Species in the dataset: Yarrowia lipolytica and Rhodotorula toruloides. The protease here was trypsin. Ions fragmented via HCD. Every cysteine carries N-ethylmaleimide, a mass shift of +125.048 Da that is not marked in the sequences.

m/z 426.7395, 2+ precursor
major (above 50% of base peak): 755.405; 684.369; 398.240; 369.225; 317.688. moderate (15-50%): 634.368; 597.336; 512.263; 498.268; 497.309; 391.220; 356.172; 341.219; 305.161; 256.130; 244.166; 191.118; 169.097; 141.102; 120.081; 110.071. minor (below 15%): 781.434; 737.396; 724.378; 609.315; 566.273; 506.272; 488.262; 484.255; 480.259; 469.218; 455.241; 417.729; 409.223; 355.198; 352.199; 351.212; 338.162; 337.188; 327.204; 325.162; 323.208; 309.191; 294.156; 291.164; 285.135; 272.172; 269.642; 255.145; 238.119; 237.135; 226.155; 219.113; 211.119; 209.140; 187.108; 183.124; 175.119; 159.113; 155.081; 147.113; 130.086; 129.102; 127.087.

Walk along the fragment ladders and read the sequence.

With a charge of 2+, the precursor at m/z 426.7395 amounts to 851.464 Da as a neutral molecule.

Stepping through the y ions from the C-terminus, beginning from water plus a proton (19.018):
y1 147.113: +128.095 = K
y2 244.166: +97.053 = P
y3 341.219: +97.053 = P
y4 398.240: +57.021 = G
y5 497.309: +99.069 = V
y6 634.368: +137.059 = H
y7 781.434: +147.066 = F
Remainder from the last y ion to MH+: 71.04 = A

b ladder as read from the N-terminus, with a proton (1.007) as the base:
b2 219.113: +218.106 = a gap that could be A + F
b3 356.172: +137.059 = H
b4 455.241: +99.069 = V
b5 512.263: +57.022 = G
b6 609.315: +97.052 = P
Whole peptide (MH+, less water) minus the last b ion: 225.15 = a gap that could be K + P

AFHVGPPK is the matched peptide, and its calculated mass is 851.465 Da.

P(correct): 0.99
Annotated peaks: 317.688 = y6^2+; 398.240 = y4; 634.368 = y6; 356.172 = b3; 497.309 = y5; 191.118 = a2; 110.071 = imm. H; 341.219 = y3; 391.220 = y7^2+; 512.263 = b5; 120.081 = imm. F; 244.166 = y2; 305.161 = b6^2+; 338.162 = b3-H2O; 609.315 = b6; 129.102 = y1-H2O; 237.135 = int HV; 147.113 = y1; 455.241 = b4; 209.140 = int HV-CO; 285.135 = int FH; 226.155 = y2-H2O; 294.156 = int HVG; 219.113 = b2; 155.081 = int GP; 781.434 = y7; 127.087 = int GP-CO; 323.208 = y3-H2O; 130.086 = y1-NH3